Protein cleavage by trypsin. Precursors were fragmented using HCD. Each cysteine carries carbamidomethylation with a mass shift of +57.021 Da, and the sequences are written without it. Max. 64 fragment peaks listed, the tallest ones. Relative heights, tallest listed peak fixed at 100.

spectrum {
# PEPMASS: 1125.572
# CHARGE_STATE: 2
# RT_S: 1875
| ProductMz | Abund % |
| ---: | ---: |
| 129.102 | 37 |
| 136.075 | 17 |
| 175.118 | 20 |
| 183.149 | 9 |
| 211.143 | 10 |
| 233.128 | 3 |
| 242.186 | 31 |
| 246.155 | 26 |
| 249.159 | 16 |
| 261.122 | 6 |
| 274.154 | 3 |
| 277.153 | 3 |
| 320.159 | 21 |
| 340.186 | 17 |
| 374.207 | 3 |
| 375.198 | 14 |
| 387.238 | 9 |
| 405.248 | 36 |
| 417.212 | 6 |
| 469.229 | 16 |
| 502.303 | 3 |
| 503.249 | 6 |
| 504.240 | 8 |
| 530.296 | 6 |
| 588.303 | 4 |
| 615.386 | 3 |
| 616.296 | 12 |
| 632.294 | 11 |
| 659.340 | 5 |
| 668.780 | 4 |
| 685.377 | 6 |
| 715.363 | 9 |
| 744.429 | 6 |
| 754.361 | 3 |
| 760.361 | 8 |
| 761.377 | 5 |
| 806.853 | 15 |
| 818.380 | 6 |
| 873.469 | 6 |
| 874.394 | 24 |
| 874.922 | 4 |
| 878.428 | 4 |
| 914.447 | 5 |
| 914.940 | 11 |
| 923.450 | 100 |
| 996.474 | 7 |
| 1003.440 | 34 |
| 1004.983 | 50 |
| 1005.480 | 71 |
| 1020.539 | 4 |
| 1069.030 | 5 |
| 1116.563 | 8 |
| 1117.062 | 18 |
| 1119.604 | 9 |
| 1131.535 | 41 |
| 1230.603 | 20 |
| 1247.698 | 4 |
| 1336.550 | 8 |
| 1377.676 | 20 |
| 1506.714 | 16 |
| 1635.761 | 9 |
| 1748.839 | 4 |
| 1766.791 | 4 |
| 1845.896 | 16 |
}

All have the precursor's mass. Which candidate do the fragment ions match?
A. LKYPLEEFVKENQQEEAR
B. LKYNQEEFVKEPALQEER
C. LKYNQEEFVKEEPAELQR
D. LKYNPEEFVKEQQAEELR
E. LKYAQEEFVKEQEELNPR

A, LKYPLEEFVKENQQEEAR. Ion types: b and y; matched: 29 for A, 7 for B, 7 for C, 7 for D and 7 for E.

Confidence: 99%
What each peak is: y1 175.118, y2 246.155, y3 375.198, y4 504.240, y5 632.294, y6 760.361, y7 874.394, y8 1003.440, y9 1131.535, y10 1230.603, y11 1377.676, y12 1506.714, y13 1635.761, y13++ 818.380, y14 1748.839, y14++ 874.922, y15 1845.896, y15++ 923.450, y16++ 1004.983, y17++ 1069.030, b2 242.186, b3 405.248, b4 502.303, b5 615.386, b6 744.429, b7 873.469, b8 1020.539, b9 1119.604, b10 1247.698, y15-H2O++ 914.447, y15-NH3++ 914.940, y16-NH3++ 996.474, b3-H2O 387.238, p-H2O++ 1116.563, p-NH3++ 1117.062, int. PL-CO 183.149, int. PL 211.143, int. YP-CO 233.128, int. YP 261.122, int. PLE 340.186, int. YPL 374.207, int. PLEE 469.229, int. YPLE 503.249, int. PLEEF 616.296, int. PLEEFV 715.363, immonium Y 136.075, y16++ isotope 1005.480